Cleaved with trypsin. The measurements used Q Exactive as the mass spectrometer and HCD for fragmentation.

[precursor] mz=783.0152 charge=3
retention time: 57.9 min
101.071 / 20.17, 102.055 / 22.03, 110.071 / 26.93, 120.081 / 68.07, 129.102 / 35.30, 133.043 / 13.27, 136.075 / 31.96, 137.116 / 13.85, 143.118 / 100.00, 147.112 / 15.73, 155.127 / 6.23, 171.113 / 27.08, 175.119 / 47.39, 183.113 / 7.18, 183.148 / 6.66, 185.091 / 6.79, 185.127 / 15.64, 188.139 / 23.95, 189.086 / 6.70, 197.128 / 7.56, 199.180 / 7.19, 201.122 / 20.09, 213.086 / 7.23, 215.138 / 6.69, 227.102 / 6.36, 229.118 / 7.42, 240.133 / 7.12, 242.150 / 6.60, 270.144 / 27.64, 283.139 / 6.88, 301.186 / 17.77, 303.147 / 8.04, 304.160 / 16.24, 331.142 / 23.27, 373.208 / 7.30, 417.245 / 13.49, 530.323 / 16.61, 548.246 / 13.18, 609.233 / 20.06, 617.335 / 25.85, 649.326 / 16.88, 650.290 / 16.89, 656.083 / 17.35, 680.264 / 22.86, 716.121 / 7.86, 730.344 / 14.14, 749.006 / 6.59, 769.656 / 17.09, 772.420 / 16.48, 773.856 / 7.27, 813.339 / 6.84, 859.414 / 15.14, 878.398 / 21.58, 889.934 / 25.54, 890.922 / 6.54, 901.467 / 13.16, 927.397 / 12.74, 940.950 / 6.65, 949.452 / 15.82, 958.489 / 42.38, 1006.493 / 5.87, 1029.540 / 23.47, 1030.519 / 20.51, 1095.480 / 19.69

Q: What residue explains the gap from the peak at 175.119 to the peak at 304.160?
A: Taking the difference yields 129.041, in agreement with glutamate (E), residue mass 129.043.

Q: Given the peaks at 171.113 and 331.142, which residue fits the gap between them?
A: The observed gap, 160.029, agrees with the residue mass of cysteine (C) with carbamidomethylation, 160.031.

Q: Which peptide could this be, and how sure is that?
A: (cam)-LC(cam)YDAFTENM(ox)AGENQLLER, probable, 90%

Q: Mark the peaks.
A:
175.119 y1+ +R
304.160 y2+ +E
417.245 y3+ +L
530.323 y4+ +L
772.420 y6+ +NQ
901.467 y7+ +E
958.489 y8+ +G
1029.540 y9+ +A
927.397 y16++
171.113 b1+ +(cam)-L
331.142 b2+ +C(cam)
609.233 b4+ +YD
680.264 b5+ +A
143.118 a1+
303.147 a2+
242.150 internal QL
101.071 imm(Q)
102.055 imm(E)
120.081 imm(F)
133.043 imm(C(cam))
136.075 imm(Y)